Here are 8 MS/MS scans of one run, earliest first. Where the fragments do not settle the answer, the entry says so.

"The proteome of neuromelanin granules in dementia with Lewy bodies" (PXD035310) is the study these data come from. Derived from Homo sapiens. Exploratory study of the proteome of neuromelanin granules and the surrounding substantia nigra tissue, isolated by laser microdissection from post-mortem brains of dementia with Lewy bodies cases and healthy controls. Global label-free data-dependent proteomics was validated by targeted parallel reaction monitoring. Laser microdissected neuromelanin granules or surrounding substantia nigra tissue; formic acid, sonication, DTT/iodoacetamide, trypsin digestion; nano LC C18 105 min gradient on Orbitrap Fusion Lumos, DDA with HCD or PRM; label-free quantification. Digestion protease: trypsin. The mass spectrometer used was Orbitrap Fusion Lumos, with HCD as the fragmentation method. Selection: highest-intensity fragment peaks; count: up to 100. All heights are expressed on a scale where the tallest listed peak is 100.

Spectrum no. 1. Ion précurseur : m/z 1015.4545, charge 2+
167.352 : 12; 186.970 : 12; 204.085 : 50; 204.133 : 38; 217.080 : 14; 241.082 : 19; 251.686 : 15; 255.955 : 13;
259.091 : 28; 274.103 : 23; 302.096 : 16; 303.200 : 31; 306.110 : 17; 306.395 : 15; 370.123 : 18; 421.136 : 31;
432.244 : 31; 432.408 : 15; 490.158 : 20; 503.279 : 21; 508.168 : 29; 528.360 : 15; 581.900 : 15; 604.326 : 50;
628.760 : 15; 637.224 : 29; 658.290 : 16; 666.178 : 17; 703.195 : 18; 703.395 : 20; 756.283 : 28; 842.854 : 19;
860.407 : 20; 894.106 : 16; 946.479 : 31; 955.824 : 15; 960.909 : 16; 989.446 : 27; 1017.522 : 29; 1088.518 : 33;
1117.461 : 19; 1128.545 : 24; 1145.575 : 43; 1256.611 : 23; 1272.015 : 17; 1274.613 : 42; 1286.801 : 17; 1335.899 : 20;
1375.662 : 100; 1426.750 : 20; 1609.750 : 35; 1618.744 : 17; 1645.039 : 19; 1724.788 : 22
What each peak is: y2 +GK at 204.133; y3 +V at 303.200; y4 +E at 432.244; y5 +A at 503.279; y6 +T at 604.326; y7 +V at 703.395; y9 +DQ at 946.479; y10 +A at 1017.522; y11 +Q at 1145.575; y12 +E at 1274.613; y13 +T at 1375.662; y15 +SF at 1609.750; y16 +D at 1724.788; b2 +(+57.02)-M(+15.99)T at 306.110; b3 +D at 421.136; b4 +S at 508.168; b6 +FT at 756.283; y11-NH3 at 1128.545; y12-H2O at 1256.611; b4-H2O at 490.158; b5-H2O at 637.224; int. TD at 217.080
Suggested sequence: (+57.02)-M(+15.99)TDSFTEQADQVTAEVGK
Assignment confidence: more likely than not

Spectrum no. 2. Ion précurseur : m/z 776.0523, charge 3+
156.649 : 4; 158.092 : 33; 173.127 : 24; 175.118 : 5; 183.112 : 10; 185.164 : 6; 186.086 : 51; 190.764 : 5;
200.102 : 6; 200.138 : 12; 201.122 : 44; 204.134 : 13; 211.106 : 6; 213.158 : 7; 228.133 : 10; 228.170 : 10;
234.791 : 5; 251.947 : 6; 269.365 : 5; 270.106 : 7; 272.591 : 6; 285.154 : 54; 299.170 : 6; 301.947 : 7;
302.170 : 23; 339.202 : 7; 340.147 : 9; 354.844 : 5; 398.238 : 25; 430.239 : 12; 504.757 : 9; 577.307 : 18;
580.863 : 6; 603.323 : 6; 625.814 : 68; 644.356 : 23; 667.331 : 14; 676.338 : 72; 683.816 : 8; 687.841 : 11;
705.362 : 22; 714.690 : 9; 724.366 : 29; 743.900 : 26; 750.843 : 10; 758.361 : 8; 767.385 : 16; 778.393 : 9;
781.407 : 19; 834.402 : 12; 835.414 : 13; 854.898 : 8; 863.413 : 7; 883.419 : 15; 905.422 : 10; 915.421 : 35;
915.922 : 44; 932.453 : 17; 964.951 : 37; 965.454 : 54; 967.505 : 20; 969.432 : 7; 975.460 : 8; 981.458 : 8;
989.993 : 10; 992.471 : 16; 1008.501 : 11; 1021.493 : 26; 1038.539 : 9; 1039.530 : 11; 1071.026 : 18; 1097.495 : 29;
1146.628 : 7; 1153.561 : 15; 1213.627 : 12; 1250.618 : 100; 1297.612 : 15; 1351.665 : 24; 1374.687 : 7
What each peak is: y6 at 644.356; y8++ +SK at 430.239; y15++ at 835.414; y16++ +C(+57.02) at 915.421; y17++ +V at 964.951; y18++ +L at 1021.493; y19++ +V at 1071.026; b2 +(+57.02)-GA at 186.086; b3 +V at 285.154; b4 +L at 398.238; y16-CH4SO++ at 883.419; a2 at 158.092; y16++ iso1 at 915.922; y17++ iso1 at 965.454
Suggested sequence: (+57.02)-GAVLVC(+57.02)DM(+15.99)SSNFLSKPVDVSK
Assignment confidence: less likely

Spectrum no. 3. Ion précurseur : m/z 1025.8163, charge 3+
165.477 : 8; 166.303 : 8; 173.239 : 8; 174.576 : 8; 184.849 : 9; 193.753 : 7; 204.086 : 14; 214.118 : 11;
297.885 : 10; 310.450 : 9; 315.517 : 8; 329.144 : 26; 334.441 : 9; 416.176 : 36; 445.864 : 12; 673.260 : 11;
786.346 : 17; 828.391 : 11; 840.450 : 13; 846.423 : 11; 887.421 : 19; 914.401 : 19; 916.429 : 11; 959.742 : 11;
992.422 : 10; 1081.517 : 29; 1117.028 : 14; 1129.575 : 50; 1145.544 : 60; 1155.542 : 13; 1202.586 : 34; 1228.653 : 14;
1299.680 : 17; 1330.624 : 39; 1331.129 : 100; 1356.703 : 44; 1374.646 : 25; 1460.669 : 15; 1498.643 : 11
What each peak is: y8 at 840.450; y11 +STT at 1129.575; y12 +V at 1228.653; y13 +A at 1299.680; y14 +G at 1356.703; y22++ at 1081.517; y23++ +A at 1117.028; y24++ +G at 1145.544; y27++ +PC(+57.02)L at 1330.624; y28+++ +S at 916.429; b2 +(+57.02)-VG at 214.118; b3 +D at 329.144; b4 +S at 416.176; b6 +PC(+57.02) at 673.260; b7 +L at 786.346; b9 +GA at 914.401; y27++ iso1 at 1331.129
Suggested sequence: (+57.02)-VGDSPC(+57.02)LGAGGYADNDIGAVSTTGHGESILK
Assignment confidence: about even

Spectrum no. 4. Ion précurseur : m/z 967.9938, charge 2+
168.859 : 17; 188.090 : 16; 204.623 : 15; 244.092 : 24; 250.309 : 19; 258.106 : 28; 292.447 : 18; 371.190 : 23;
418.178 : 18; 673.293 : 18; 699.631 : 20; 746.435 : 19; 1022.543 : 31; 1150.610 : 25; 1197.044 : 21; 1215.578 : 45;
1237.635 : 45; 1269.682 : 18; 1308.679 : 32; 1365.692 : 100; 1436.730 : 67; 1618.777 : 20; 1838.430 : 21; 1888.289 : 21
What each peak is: y7 at 746.435; y9 +FE at 1022.543; y10 +Q at 1150.610; y11 +S at 1237.635; y12 +A at 1308.679; y13 +G at 1365.692; y14 +A at 1436.730; b3 +ADA at 258.106; b4 +L at 371.190
Suggested sequence: ADALQAGASQFETSAAK(+27.99)LK
Assignment confidence: more likely than not
Competing matches: ADALQAGASQFETSAAKLK(+27.99) (less likely)
These differ only in where the modification sits.

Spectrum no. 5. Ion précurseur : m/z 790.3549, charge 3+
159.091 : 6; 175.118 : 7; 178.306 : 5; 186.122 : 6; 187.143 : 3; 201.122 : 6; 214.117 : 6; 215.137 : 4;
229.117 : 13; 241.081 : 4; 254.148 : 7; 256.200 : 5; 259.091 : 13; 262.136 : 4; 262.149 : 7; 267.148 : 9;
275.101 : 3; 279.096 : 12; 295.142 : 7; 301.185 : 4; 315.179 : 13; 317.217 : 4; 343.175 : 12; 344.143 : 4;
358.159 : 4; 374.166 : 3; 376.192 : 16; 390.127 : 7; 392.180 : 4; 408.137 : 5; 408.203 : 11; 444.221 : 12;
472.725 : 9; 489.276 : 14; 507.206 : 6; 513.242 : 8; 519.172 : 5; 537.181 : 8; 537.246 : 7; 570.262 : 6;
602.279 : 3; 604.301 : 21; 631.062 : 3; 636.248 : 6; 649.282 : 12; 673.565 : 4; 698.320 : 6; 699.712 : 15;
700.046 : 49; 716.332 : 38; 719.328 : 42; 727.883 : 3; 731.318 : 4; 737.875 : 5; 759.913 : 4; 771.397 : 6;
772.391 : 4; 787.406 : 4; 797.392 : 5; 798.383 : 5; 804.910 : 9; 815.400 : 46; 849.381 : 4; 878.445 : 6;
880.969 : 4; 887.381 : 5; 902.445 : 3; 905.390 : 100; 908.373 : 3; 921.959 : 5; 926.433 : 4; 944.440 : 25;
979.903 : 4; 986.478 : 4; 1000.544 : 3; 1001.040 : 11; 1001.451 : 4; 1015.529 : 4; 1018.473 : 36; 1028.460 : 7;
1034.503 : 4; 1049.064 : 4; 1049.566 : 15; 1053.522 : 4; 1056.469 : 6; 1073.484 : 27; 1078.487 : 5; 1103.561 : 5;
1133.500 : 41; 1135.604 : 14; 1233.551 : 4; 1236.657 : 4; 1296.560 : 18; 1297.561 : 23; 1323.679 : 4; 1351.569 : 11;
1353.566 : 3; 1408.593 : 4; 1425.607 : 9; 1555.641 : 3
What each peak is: y1 +R at 175.118; y2 +S at 262.149; y3 +N at 376.192; y4 +I at 489.276; y5 +D at 604.301; y6 +D at 719.328; y8 +DA at 905.390; y9 +L at 1018.473; y10 +D at 1133.500; y11 +Y at 1296.560; y12 +E at 1425.607; b2 +(+57.02)-VW at 343.175; b3 +T at 444.221; b6 +SGQ at 716.332; b7 +V at 815.400; b8 +E at 944.440; b9 +E at 1073.484; b11 +YD at 1351.569; y8-H2O at 887.381; y9-NH3 at 1001.451; b4-H2O at 513.242; b5-H2O at 570.262; b6-H2O at 698.320; b7-H2O at 797.392; b8-H2O at 926.433; a2 at 315.179; a7 at 787.406; int. VE-CO at 201.122; int. VE at 229.117; int. EE-H2O at 241.081; int. EE at 259.091; int. YD at 279.096; int. DLD at 344.143; int. VEE at 358.159; int. TSGQ at 374.166; int. EYD-H2O at 390.127; int. YDL at 392.180; int. EYD at 408.137; int. YDLD at 507.206; int. EEYD at 537.181; W immonium at 159.091; y11 iso1 at 1297.561
Suggested sequence: (+57.02)-VWTSGQVEEYDLDADDINSR
Assignment confidence: about even

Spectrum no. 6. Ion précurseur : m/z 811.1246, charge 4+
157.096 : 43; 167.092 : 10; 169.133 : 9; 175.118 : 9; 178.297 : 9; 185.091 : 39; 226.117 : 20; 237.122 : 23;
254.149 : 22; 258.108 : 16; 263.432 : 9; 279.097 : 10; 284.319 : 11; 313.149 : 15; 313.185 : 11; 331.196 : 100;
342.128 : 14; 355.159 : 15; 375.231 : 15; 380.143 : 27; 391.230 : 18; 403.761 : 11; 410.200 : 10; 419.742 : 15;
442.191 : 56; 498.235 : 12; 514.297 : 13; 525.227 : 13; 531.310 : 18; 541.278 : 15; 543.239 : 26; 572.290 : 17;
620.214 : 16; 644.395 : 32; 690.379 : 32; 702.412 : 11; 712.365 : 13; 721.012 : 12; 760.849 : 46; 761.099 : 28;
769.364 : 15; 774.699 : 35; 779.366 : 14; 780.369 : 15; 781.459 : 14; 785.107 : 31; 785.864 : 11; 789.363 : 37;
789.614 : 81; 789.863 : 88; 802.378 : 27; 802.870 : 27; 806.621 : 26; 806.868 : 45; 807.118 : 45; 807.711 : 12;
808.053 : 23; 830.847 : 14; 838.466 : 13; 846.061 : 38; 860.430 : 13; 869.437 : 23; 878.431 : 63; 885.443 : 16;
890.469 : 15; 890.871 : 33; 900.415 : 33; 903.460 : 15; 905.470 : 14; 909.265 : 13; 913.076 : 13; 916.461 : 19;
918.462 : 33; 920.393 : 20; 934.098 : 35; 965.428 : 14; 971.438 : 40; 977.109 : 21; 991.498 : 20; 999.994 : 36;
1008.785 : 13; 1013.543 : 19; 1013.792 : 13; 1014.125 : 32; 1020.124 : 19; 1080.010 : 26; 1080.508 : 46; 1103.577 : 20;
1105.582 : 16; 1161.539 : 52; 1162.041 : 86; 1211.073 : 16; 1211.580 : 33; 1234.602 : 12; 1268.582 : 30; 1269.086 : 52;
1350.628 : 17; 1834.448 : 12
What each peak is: y3 +PSK at 331.196; y5 +TV at 531.310; y6 +L at 644.395; y7 +H at 781.459; y7++ at 391.230; y9++ +VF at 514.297; y14+++ at 541.278; y16++ +VD at 918.462; y17++ +Y at 999.994; y18++ +C(+57.02) at 1080.010; y19++ +Y at 1161.539; y19+++ at 774.699; y20++ +V at 1211.073; y20+++ at 807.711; y21++ +D at 1268.582; y21+++ at 846.061; y22+++ +Y at 900.415; y23+++ +T at 934.098; y24+++ +E at 977.109; y26++++ +PQ at 789.363; b2 +SP at 185.091; b3 +Q at 313.149; b4 +E at 442.191; b5 +T at 543.239; b8 +YDV at 920.393; y3-H2O at 313.185; b5-H2O at 525.227; a2 at 157.096; p-H2O++++ at 806.621; p-NH3++++ at 806.868; int. PQE at 355.159; int. TYD at 380.143; y26++++ iso1 at 789.614; y26++++ iso2 at 789.863; p-NH3++++ iso1 at 807.118; y20+++ iso1 at 808.053; y18++ iso1 at 1080.508; y19++ iso1 at 1162.041; y20++ iso1 at 1211.580; y21++ iso1 at 1269.086
Suggested sequence: SPQETYDVYC(+57.02)YVDH(+57.02)LDGDVFHLTVPSK
Assignment confidence: less likely
Competing matches: SPQETYDVYC(+57.02)YVDHLDGD(+57.02)VFHLTVPSK (less likely); SPQETYDVYC(+57.02)YVDHLD(+57.02)GDVFHLTVPSK (less likely); SPQETYDVYC(+57.02)YVD(+57.02)HLDGDVFHLTVPSK (less likely)
These differ only in where the modification sits.

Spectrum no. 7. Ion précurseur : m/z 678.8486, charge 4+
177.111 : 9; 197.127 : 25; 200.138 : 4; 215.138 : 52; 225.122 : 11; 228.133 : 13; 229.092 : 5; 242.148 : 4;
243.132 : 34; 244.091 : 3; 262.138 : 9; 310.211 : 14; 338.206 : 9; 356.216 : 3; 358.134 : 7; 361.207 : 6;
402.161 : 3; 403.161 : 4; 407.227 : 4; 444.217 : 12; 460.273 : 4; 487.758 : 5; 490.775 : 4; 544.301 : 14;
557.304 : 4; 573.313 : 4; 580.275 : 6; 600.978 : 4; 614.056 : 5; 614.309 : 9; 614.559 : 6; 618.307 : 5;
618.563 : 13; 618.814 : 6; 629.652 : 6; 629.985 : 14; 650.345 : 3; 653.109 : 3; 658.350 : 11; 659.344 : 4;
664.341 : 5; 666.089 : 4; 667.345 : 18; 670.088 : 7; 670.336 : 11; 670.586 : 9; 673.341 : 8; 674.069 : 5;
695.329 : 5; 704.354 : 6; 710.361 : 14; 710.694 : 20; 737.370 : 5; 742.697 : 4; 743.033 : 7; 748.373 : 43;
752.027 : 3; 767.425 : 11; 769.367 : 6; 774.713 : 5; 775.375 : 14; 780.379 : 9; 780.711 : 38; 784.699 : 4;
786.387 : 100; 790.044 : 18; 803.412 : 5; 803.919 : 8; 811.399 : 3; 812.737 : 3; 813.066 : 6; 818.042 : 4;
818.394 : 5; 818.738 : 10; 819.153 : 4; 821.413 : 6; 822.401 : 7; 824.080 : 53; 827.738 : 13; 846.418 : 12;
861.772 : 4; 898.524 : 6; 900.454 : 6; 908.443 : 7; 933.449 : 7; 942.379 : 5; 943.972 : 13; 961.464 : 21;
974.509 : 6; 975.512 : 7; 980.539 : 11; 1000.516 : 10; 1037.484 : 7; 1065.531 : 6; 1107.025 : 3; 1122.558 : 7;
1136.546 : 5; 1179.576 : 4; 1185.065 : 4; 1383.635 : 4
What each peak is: y2 +DK at 262.138; y3 +V at 361.207; y4 +V at 460.273; y7 +EQE at 846.418; y8 +K at 974.509; y8++ at 487.758; y9++ +I at 544.301; y11++ +EE at 673.341; y13++ +FL at 803.412; y14++ +H(+57.02) at 900.454; y15++ +S at 943.972; y15+++ at 629.652; y16++ +L at 1000.516; y16+++ at 667.345; y17+++ +E at 710.361; y18+++ +N at 748.373; y19+++ +N at 786.387; y20+++ +I at 824.080; y21+++ +L at 861.772; b2 +EL at 243.132; b3 +I at 356.216; y11-H2O++ at 664.341; b2-H2O at 225.122; b3-H2O at 338.206; b6-H2O at 695.329; a2 at 215.138; int. IN-CO at 200.138; int. IN at 228.133; int. NN at 229.092; int. NE at 244.091; int. NNE at 358.134; y17+++ iso1 at 710.694; y13++ iso1 at 803.919
Suggested sequence: ELINNELSH(+57.02)FLEEIKEQEVVDK
Assignment confidence: highly likely
Elemental formula: C119H190N30O42
Calculated mass: 2711.3654 Da
Precursor error: -0.0 ppm
Protein: Protein S100-B (S100B, P04271)
Organism: Homo sapiens
Residues whose order the peaks leave open: F10-L11, E16-E18, D21-K22

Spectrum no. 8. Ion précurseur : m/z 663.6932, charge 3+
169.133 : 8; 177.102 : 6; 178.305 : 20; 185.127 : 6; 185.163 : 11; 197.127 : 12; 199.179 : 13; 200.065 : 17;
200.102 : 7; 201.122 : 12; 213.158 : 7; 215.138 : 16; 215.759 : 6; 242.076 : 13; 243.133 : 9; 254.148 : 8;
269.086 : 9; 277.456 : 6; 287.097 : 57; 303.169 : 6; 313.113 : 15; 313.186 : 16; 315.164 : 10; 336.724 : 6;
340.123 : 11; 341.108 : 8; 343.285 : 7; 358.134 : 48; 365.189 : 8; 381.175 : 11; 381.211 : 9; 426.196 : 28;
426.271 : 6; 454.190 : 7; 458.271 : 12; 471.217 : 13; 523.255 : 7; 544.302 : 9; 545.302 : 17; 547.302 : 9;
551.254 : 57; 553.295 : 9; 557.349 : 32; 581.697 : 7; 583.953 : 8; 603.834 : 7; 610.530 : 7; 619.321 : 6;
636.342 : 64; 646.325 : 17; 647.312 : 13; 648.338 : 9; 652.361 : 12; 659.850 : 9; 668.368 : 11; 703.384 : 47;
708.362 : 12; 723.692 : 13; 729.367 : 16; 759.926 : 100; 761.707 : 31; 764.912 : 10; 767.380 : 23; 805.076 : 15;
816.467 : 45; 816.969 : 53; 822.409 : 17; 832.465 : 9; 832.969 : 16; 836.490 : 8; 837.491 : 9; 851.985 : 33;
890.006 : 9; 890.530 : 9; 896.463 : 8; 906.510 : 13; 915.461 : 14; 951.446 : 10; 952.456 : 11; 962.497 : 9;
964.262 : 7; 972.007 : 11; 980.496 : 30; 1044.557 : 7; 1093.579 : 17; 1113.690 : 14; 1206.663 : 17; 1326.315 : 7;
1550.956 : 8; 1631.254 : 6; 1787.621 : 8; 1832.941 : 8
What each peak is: y3 +AYK at 381.211; y8 at 980.496; y9 +I at 1093.579; y10 +L at 1206.663; y10++ at 603.834; y12++ +AQ at 703.384; y13++ +L at 759.926; y14++ +L at 816.467; y15++ +A at 851.985; b2 +(+57.02)-DN at 287.097; b3 +A at 358.134; b4 +L at 471.217; y8-H2O at 962.497; b2-H2O at 269.086; b3-H2O at 340.123; b3-NH3 at 341.108; b4-NH3 at 454.190; int. LAQ at 313.186; int. LLAQ at 426.271; y14++ iso1 at 816.969
Suggested sequence: (+57.02)-DNALLAQLIQDKLDAYK
Assignment confidence: less likely
Competing matches: D(+57.02)NALLAQLIQDKLDAYK (less likely)
These differ only in where the modification sits.